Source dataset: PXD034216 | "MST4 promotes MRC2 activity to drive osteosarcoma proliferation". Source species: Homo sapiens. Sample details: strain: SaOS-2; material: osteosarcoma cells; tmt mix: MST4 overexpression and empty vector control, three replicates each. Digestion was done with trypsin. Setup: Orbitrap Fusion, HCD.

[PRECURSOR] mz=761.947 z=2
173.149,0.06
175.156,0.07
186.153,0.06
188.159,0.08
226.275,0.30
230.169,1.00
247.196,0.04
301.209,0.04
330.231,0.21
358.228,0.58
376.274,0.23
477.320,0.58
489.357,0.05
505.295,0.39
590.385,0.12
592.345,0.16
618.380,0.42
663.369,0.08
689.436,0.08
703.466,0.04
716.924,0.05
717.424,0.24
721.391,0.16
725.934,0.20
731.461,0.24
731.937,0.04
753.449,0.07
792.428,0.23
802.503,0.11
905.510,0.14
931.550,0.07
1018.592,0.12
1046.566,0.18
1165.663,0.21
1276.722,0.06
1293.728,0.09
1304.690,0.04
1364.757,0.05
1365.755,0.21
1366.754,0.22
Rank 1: (tmt)-QFLLAEDTK(tmt) (99%)
Chemical formula: C64[13C]8H117N13[15N]2O20
Calculated mass: 1521.8808 Da
Bonds covered: 8 of 8
Protein match: Structural maintenance of chromosomes protein 2 (SMC2, O95347)
Measured neutral mass: 1521.879 Da
Order taken from the database: none
Peak assignments: 230.169 is tag ion, 330.231 is a1, 358.228 is b1, 376.274 is y1, 477.320 is y2, 505.295 is b2, 590.385 is a3, 592.345 is y3, 618.380 is b3, 703.466 is a4, 721.391 is y4, 731.461 is b4, 792.428 is y5, 802.503 is b5, 905.510 is y6, 931.550 is b6, 1018.592 is y7, 1046.566 is b7, 1165.663 is y8